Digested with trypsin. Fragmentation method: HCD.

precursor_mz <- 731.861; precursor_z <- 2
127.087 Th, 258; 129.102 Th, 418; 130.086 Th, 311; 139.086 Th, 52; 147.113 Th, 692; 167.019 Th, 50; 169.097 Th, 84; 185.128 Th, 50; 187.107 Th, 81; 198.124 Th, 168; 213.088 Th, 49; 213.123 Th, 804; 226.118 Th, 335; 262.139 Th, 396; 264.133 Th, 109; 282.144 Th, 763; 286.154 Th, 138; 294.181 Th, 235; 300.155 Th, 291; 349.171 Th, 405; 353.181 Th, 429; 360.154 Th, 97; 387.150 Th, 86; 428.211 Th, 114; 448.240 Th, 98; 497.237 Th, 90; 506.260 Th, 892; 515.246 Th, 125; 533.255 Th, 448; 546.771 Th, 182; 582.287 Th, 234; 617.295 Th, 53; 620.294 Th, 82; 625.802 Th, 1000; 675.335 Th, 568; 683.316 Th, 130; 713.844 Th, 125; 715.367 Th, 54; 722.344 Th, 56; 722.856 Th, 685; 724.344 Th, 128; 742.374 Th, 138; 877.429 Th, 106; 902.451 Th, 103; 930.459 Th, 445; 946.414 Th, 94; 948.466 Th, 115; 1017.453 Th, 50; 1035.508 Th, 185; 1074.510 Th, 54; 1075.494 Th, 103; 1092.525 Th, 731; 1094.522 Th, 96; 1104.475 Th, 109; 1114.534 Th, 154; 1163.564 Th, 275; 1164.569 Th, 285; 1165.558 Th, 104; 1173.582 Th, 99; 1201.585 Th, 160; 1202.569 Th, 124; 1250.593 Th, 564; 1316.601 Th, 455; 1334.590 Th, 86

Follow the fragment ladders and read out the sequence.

A neutral mass of 1461.707 Da follows from the precursor at m/z 731.861 with charge 2+.

y ions read from the C-terminal end; the starting point is water plus a proton (19.018):
y1 147.113: +128.095 = K
y2 262.139: +115.026 = D
y3 349.171: +87.032 = S
y5 533.255: +184.084 = a gap (could be P + S, in either order)
y6 620.294: +87.039 = S
y8 877.429: +257.135 = a gap (could be A + W, or E + K, or R + T, in either order)
y9 948.466: +71.037 = A
y10 1035.508: +87.042 = S
y11 1092.525: +57.017 = G
y12 1163.564: +71.039 = A
y13 1250.593: +87.029 = S
Step from the last y ion to MH+: 212.12 = a gap, left open

b series, read from the N-terminus, starting from a proton (1.007):
b? 213.123: +212.116 = a gap, left open
b? 300.155: +87.032 = S
b? 428.211: +128.056 = a gap (could be Q, or A + G, in either order)
b? 515.246: +87.035 = S
b? 742.374: +227.128 = a gap (could be A + R, or L/I + N, or Q + V, in either order)
b? 930.459: +188.085 = a gap (could be S + T, in either order)
b? 1114.534: +184.075 = a gap (could be P + S, in either order)
b? 1201.585: +87.051 = S
b? 1316.601: +115.016 = D
Remaining mass between the last b ion and MH+ - H2O: 128.10 = K

From b 742.374, y 877.429 and the neutral mass: 156.08 = R
From b 742.374, y 620.294 and the neutral mass: 101.05 = T

The steps fix <212.116>SAGSARTS<184.075>SDK, where a mass stands for residues that they leave open.

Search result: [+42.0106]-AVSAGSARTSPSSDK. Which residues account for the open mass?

[+42.0106]-AV weighs 212.116, for the gap of 212.116.
PS weighs 184.085, for the gap of 184.075.
Whole peptide: calculated 1461.706 Da, measured 1461.707.

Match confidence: firm
Fragment ions: 129.102 y1-H2O+, 130.086 y1-NH3+, 147.113 y1+, 169.097 VS-H2O internal, 185.128 a2+, 187.107 VS internal, 213.123 b2+, 262.139 y2+, 282.144 b3-H2O+, 300.155 b3+, 349.171 y3+, 353.181 b4-H2O+, 387.150 PSSD internal, 428.211 b5+, 497.237 b6-H2O+, 515.246 b6+, 533.255 y5+, 546.771 y11++, 582.287 y12++, 617.295 y13-NH3++, 620.294 y6+, 625.802 y13++, 675.335 y14++, 722.856 parent-H2O++, 742.374 b8+, 877.429 y8+, 930.459 b10+, 948.466 y9+, 1035.508 y10+, 1074.510 y11-H2O+, 1075.494 y11-NH3+, 1092.525 y11+, 1114.534 b12+, 1163.564 y12+, 1164.569 y12+ isotope, 1173.582 a13+, 1201.585 b13+, 1250.593 y13+, 1316.601 b14+